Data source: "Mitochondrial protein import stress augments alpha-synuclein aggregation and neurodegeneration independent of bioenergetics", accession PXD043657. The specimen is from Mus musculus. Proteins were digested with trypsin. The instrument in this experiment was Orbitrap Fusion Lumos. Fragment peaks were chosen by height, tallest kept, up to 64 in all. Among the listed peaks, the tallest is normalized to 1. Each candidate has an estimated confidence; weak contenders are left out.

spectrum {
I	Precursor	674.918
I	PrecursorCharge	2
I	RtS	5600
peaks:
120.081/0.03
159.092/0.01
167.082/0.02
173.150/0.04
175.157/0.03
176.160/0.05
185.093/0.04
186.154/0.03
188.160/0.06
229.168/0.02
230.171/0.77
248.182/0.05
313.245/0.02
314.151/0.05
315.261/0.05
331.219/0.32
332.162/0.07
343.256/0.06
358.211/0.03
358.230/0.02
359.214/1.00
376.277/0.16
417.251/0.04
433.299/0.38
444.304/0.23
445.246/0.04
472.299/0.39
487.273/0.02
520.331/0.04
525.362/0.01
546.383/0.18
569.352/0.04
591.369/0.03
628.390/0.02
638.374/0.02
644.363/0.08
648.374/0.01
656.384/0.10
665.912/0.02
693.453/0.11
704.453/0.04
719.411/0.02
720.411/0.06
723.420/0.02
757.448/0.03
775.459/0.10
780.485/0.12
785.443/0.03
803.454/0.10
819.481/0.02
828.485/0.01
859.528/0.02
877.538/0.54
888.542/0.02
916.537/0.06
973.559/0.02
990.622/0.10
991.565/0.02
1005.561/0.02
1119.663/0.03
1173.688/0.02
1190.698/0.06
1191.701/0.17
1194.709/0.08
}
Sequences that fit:
1) (tmt)-ELPSFLGK(tmt) (prob. 99%)
Modified residues: a TMT 6/10/11-plex tag on the N-terminus and a TMT 6/10/11-plex tag on K8; Backbone bonds with an ion: 7 of 7; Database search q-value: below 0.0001; Species: Mus musculus; Residues whose order the peaks leave open: none
Matched peaks: F immonium at 120.081 | internal PS-H2O at 167.082 | internal PS at 185.093 | tag ion at 230.171 | internal PSF-H2O at 314.151 | a1 at 331.219 | internal PSF at 332.162 | b1 at 359.214 | y1 at 376.277 | y2 at 433.299 | a2 at 444.304 | internal LPSF at 445.246 | b2 at 472.299 | y3 at 546.383 | b3 at 569.352 | a4 at 628.390 | b4-H2O at 638.374 | b4 at 656.384 | prec-H2O²⁺ at 665.912 | y4 at 693.453 | a5 at 775.459 | y5 at 780.485 | b5-H2O at 785.443 | b5 at 803.454 | y6-H2O at 859.528 | y6 at 877.538 | a6 at 888.542 | b6 at 916.537 | b7 at 973.559 | y7 at 990.622